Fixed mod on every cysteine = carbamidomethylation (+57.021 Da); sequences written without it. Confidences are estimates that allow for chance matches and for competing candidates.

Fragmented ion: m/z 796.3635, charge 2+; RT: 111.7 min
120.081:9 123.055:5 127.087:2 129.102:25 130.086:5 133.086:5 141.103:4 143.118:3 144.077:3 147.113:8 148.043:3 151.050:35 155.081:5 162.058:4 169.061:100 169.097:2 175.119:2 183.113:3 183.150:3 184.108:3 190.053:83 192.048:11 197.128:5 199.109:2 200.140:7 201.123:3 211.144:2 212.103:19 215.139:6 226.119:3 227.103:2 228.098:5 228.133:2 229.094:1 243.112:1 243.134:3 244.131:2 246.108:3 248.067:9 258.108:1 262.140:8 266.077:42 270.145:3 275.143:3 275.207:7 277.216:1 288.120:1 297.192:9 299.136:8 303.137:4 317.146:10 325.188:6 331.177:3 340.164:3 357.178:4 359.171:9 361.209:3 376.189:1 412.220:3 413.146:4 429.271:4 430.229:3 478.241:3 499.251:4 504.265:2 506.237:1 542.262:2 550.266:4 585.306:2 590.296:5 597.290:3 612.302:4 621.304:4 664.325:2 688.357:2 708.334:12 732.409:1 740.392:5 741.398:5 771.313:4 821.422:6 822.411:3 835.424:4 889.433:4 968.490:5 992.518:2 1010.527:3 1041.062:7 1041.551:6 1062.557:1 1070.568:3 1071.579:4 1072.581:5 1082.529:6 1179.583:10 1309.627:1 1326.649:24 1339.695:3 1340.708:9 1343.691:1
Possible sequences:
1) ENFPNFLSACDKK plus a sodium ion in place of a proton (+21.982 Da), site not determined, high, 90%
Assigned peaks:
m/z 266.077: b2+
m/z 129.102: y1-H2O+
m/z 1326.649: y11+
m/z 708.334: y6+
m/z 1179.583: y10+
m/z 120.081: immonium F
m/z 359.171: NFP internal
m/z 248.067: b2-H2O+
m/z 147.113: y1+
m/z 275.207: y2+
m/z 1082.529: y9+
m/z 821.422: y7+
m/z 590.296: y10++
m/z 968.490: y8+
m/z 130.086: y1-NH3+
m/z 413.146: b3+
m/z 771.313: b6+
m/z 550.266: y4+
m/z 621.304: y5+
m/z 1309.627: y11-NH3+
m/z 506.237: FPNF internal

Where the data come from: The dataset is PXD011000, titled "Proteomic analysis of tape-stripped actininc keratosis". Biological source: Homo sapiens. The study evaluates tape stripping of the stratum corneum as a non-invasive way to profile the skin proteome in actinic keratosis. Tape strips from lesional and normal skin of five patients were analysed by label-free LC-MS/MS, each in two technical replicate injections. Sample conditions: material: skin stratum corneum (tape strip); clinical group: actinic keratosis lesion. Digestion enzyme: trypsin. Which instrument and fragmentation? Q Exactive and HCD.